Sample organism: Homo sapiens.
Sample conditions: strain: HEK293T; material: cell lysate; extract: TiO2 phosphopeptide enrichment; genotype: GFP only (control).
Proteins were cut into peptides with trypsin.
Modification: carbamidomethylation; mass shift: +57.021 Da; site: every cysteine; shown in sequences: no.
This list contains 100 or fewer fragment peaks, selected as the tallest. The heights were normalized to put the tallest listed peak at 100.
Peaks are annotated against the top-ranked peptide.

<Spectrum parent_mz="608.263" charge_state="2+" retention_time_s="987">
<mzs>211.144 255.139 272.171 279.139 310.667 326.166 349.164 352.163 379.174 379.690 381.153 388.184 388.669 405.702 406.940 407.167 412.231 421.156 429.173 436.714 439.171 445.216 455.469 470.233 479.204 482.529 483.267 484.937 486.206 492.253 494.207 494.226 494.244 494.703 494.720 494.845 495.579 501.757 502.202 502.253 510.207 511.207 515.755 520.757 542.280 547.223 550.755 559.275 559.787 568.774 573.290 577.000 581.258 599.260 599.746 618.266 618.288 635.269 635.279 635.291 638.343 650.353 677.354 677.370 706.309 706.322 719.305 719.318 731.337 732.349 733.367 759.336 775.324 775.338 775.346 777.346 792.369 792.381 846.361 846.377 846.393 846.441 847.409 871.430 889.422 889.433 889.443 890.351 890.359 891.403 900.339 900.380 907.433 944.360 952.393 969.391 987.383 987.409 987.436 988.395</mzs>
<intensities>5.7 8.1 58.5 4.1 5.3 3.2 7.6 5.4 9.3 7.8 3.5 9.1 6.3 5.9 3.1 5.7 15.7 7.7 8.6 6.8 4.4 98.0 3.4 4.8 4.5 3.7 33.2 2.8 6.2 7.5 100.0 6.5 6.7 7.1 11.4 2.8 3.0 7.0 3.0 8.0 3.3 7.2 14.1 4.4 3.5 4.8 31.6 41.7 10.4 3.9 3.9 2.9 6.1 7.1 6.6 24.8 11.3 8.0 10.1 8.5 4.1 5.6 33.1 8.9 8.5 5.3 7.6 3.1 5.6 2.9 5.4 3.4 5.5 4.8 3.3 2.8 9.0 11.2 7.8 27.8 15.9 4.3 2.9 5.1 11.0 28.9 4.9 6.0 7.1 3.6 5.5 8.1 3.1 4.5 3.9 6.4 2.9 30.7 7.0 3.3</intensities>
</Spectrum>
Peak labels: [(211.144, "int LP"), (272.171, "y2"), (310.667, "y6-H3PO4^2+"), (326.166, "b3"), (381.153, "int DGHA"), (407.167, "int PDGH"), (412.231, "y4-H3PO4"), (421.156, "y3-H2O"), (439.171, "y3"), (445.216, "y9-H3PO4^2+"), (483.267, "y5-H3PO4"), (494.207, "y9^2+"), (501.757, "y10-H3PO4^2+"), (510.207, "y4"), (550.755, "y10^2+"), (559.275, "parent-H3PO4^2+"), (599.260, "parent-H2O^2+"), (599.746, "parent-NH3^2+"), (635.279, "b6"), (677.354, "y7-H3PO4"), (706.309, "b7"), (759.336, "b8-H2O"), (775.324, "y7"), (777.346, "b8"), (792.369, "y8-H3PO4"), (846.377, "b9-H3PO4"), (889.433, "y9-H3PO4"), (890.351, "y8"), (944.360, "b9"), (969.391, "y9-H2O"), (987.409, "y9")]
Match: DLPDGHAAS[Phospho]PR
Reliability: firm, 99%
Modified residues: phosphorylation on S9
Molecular formula: C47H75N16O20P
Theoretical neutral mass: 1214.5081 Da
Matched intensity: 58%
Cleavages seen: 8 of 10
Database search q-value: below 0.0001
Protein match: Calmodulin-regulated spectrin-associated protein 3 (CAMSAP3, Q9P1Y5)
Location: 326-336
Measured neutral mass: 1214.511 Da
Order not shown by the fragments: G5-H6, P10-R11